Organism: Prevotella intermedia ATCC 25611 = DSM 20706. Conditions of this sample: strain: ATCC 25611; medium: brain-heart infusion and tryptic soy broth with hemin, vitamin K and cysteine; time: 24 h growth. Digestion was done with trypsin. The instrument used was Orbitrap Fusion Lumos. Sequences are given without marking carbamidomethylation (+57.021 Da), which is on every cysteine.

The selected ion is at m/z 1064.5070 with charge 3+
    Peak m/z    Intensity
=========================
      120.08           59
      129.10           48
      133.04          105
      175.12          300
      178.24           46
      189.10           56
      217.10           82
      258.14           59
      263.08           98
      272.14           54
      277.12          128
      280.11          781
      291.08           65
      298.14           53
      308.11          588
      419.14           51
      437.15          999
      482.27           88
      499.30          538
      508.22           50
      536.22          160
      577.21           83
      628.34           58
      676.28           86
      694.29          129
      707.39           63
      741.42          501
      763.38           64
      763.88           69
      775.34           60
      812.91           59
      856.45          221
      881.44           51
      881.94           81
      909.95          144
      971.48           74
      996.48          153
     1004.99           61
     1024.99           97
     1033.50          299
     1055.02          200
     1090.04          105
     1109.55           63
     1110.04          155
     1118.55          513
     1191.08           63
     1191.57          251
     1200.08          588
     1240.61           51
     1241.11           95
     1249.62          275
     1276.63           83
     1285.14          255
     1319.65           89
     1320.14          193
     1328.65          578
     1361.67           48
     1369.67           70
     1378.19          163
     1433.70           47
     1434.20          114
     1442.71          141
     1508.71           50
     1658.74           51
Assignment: CFEVSAVYGLGW(+3.99)GHVFNHRDDLEPINR (0.90)
Modifications: oxidation to kynurenine on W12 | Formula: C142H207N41O42S | Explained intensity: 92% | Backbone bonds with an ion: 20 of 26 | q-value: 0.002
Peak annotations:
437.15	b3+
280.11	a2+
308.11	b2+
1200.08	y20++
1328.65	y23++
499.30	y4+
1118.55	y19++
741.42	y6+
175.12	y1+
1033.50	y17++
1249.62	y21++
1285.14	y22++
1191.57	y20-NH3++
856.45	y7+
1320.14	y23-NH3++
1378.19	y24++
536.22	b4+
1110.04	y19-NH3++
996.48	y16-NH3++
909.95	y15++
1442.71	y25++
694.29	b6+
277.12	int FE
1434.20	y25-NH3++
133.04	a1+
1090.04	y18++
1024.99	y17-NH3++
1241.11	y21-NH3++
1319.65	y23-H2O++
482.27	y4-NH3+
676.28	b6-H2O+
1276.63	y22-NH3++
881.94	y14++ M+1
971.48	y8+
1369.67	y24-NH3++
763.88	y12++ M+1
763.38	y12++
1109.55	y19-H2O++
1191.08	y20-H2O++
1004.99	y16++
775.34	b7-H2O+
258.14	int VSA
120.08	immonium F
812.91	y13++
628.34	y5+
272.14	y2-NH3+
1240.61	y21-H2O++
419.14	b3-H2O+
881.44	y14++
508.22	a4+
1508.71	y12-NH3+
1433.70	y25-H2O++